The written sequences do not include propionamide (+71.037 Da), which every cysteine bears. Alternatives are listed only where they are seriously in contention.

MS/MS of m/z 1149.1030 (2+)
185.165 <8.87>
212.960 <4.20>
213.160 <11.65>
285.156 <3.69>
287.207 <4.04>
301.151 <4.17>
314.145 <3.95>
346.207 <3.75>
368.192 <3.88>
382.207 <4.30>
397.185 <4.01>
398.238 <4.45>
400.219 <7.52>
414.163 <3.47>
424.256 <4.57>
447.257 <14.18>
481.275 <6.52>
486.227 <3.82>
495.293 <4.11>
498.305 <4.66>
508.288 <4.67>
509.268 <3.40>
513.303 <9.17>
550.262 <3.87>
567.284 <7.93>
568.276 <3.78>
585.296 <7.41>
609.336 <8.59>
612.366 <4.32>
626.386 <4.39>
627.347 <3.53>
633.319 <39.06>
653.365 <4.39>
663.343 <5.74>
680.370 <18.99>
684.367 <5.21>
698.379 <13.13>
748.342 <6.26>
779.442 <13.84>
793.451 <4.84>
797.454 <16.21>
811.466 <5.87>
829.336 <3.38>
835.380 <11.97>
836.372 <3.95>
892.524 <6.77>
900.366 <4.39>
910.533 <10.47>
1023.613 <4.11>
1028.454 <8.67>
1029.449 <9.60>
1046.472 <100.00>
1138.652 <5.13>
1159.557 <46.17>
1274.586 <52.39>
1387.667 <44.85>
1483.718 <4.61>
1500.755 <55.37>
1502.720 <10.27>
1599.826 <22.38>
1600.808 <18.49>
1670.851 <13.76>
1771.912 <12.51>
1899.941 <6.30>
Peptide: LVGQGATAVLLDLPNSDGETQAK
Est. probability: 0.99
Competing matches: none
Matched intensity: 79%; Bond coverage: 15 of 22; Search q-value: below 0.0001; From protein: 3-hydroxyacyl-CoA dehydrogenase type-2 (HSD17B10, O02691); Protein positions: 30-52; Species: Bos taurus; Measured neutral mass: 2296.191 Da; Order not shown by the fragments: L1-V2, G3-Q4, G5-A6, P14-N15, G18-E19, Q21-K23
Fragment ions: y10 at 1046.472 | y14 at 1500.755 | y12 at 1274.586 | y11 at 1159.557 | y13 at 1387.667 | y6 at 633.319 | y15 at 1599.826 | b8-H2O at 680.370 | b9 at 797.454 | y4 at 447.257 | b9-H2O at 779.442 | y16 at 1670.851 | b8 at 698.379 | y17 at 1771.912 | y8 at 835.380 | b2 at 213.160 | b10 at 910.533 | y10-NH3 at 1029.449 | a2 at 185.165 | y10-H2O at 1028.454 | b7-H2O at 609.336 | b10-H2O at 892.524 | y19 at 1899.941 | y7 at 748.342 | b12 at 1138.652 | b6-H2O at 508.288 | y14-NH3 at 1483.718 | b4 at 398.238 | internal TQA at 301.151 | b11 at 1023.613 | internal GQGA at 314.145 | y3 at 346.207 | internal VGQ at 285.156 | b7 at 627.347 | internal PNSD at 414.163 | b6-NH3 at 509.268

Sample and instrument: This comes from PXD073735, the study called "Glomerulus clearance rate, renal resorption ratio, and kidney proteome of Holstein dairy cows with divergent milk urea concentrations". In terms of species, the sample is from Bos taurus. Recorded for this sample: strain: German Holstein; material: kidney cortex and medulla; medium: total mixed ration, 15% crude protein. The protease here was trypsin. The instrument used was Q Exactive HF.